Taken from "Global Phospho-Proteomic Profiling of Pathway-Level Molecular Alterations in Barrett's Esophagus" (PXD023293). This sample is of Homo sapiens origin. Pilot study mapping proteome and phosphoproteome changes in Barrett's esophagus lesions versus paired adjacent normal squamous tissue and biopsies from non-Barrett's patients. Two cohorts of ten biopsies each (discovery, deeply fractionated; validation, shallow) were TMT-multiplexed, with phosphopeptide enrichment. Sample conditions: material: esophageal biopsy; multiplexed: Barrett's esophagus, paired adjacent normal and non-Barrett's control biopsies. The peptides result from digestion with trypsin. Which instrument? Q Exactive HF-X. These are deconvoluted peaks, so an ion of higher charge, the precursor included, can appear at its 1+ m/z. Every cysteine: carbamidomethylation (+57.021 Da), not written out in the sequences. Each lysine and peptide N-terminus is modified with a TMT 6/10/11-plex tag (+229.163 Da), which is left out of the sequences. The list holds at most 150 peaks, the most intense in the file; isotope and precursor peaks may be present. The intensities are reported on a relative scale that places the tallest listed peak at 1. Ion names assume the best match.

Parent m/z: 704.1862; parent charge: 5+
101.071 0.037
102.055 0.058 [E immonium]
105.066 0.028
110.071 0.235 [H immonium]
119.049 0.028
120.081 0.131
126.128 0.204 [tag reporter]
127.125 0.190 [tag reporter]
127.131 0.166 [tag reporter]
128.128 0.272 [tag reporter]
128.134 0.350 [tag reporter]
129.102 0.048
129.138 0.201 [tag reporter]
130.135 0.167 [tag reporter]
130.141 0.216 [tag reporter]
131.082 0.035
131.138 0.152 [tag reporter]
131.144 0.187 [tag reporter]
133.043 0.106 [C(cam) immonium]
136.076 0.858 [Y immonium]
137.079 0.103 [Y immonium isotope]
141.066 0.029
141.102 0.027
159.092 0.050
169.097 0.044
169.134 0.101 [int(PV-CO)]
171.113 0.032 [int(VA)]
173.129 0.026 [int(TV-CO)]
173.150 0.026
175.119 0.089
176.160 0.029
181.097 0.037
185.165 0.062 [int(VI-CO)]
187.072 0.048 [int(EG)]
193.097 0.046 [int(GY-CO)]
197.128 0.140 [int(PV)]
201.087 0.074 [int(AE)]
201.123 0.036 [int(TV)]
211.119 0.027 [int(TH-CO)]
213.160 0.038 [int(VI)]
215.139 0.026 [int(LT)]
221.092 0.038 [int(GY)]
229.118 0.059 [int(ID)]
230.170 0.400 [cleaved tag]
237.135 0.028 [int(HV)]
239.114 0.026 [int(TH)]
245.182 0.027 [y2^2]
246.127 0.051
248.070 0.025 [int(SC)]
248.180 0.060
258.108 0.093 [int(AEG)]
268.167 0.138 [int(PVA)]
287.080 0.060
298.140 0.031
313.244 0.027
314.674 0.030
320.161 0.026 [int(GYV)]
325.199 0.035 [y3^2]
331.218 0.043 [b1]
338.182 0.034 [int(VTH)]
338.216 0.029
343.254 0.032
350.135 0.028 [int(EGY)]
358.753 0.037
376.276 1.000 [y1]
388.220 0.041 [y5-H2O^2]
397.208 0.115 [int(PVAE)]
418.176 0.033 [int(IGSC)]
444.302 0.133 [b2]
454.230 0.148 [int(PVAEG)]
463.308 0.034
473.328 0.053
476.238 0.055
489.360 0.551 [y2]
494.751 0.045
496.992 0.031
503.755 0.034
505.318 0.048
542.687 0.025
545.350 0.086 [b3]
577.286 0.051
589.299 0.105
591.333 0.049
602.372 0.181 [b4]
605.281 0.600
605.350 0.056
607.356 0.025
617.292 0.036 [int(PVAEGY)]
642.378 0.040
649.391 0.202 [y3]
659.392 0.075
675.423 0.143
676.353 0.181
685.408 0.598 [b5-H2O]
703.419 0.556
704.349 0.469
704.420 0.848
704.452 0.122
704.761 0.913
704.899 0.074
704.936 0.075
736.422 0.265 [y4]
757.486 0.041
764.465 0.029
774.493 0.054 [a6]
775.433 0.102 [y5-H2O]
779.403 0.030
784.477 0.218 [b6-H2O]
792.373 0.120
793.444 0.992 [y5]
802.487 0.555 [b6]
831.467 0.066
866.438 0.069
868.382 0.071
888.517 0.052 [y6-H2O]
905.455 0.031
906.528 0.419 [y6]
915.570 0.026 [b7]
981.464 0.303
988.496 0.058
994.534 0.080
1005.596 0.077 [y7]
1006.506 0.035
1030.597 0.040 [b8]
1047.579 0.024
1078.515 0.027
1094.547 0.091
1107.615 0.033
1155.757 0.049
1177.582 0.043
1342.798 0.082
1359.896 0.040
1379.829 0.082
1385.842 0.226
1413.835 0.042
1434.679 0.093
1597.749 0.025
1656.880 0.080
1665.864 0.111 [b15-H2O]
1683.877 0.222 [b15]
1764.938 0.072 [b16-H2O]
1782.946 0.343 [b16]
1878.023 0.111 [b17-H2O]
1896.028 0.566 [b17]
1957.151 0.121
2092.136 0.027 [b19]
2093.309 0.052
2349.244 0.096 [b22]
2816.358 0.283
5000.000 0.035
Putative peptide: TLTGTVIDSGDGVTHVIPVAEGYVIGSCIK
Conf.: high, 99%
Not ruled out: nothing close
Mods: only the fixed ones
Molecular formula: C150[13C]8H260N36[15N]2O49S
Explained intensity: 61%
Bonds covered: 19 of 29
Protein match: Actin-related protein 3 (ACTR3, P61158)
Protein positions: 162-191